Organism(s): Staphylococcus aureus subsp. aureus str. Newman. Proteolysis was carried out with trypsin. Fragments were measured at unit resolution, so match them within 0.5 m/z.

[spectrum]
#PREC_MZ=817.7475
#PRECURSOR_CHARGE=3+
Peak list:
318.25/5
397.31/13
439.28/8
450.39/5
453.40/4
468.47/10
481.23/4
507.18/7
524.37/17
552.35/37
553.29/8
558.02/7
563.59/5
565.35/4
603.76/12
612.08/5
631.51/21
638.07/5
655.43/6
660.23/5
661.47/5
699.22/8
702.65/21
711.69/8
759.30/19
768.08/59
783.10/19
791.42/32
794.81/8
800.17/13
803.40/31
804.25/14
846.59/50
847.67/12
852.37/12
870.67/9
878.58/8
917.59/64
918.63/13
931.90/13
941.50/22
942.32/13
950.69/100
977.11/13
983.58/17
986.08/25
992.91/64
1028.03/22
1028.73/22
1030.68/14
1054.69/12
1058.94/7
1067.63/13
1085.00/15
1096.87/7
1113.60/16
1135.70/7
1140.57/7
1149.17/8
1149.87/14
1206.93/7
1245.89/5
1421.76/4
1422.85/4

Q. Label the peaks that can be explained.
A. 397.31: y3 +LEK[Label:13C(6)15N(2)] | 468.47: y4 +A | 631.51: y5 +Y | 846.59: y7 +SQ | 917.59: y8 +A | 1030.68: y9 +L | 1245.89: y11 +SQ | 950.69: y18^2 | 986.08: y19^2 +A | 1067.63: y20^2 +Y | 318.25: b3 +LGF | 481.23: b4 +Y | 552.35: b5 +A | 878.58: b9 | 1135.70: b11 +QE | 603.76: b12^2 +A | 1421.76: b14 +SQ | 711.69: b14^2 | 768.08: b15^2 +L | 803.40: b16^2 +A | 992.91: b19^2 +SQY | 1028.03: b20^2 +A | 1085.00: b21^2 +L | 1149.17: b22^2 +E | 450.39: y4-H2O | 977.11: y19-H2O^2 | 702.65: b14-H2O^2 | 983.58: b19-H2O^2 | 453.40: a4 | 524.37: a5 | 553.29: b5 iso1 | 847.67: y7 iso1 | 918.63: y8 iso1 | 1422.85: b14 iso1

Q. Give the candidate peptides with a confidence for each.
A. LGFYAPTAGQEASQLASQYALEK[Label:13C(6)15N(2)]
Estimated confidence: very strong, 99%

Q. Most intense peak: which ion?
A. That peak, m/z 950.69, is y18^2: the last 18 residues (PTAGQEASQLASQYALEK), charge 2+.

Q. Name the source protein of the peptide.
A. Pyruvate dehydrogenase E1 component subunit alpha (pdhA, P60089), residues 74 to 96.

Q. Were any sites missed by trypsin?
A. Missed cleavages: none.

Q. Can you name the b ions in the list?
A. b3, b4, b5, b9, b11, b12, b14, b15, b16, b19, b20, b21 and b22.